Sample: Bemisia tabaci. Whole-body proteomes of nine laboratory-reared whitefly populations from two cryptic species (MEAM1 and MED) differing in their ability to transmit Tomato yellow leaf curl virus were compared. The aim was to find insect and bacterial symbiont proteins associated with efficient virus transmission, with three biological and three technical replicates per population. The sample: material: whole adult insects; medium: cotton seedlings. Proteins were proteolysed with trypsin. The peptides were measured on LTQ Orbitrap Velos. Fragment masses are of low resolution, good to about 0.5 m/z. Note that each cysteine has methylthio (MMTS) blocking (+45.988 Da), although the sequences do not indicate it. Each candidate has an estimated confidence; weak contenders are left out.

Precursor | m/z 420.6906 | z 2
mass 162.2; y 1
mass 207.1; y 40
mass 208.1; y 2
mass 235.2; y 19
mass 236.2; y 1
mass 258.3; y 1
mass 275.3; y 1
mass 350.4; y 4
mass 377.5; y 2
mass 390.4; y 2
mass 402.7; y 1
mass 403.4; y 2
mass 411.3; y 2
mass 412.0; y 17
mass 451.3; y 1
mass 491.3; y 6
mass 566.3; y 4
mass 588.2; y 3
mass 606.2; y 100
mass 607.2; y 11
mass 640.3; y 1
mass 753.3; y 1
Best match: SFDTNEK (very high, 99%)
PTMs: none
Formula: C35H53N9O15
Calculated monoisotopic mass: 839.3661 Da
Share of listed intensity explained: 92%
Measured neutral mass: 839.367 Da
Order taken from the database: N5-K7
Fragment ions:
  606.2 y5
  207.1 a2
  235.2 b2
  412.0 precursor-H2O^2
  607.2 y5 M+1
  491.3 y4
  350.4 b3
  588.2 y5-H2O
  377.5 y6^2
  390.4 y3
  451.3 b4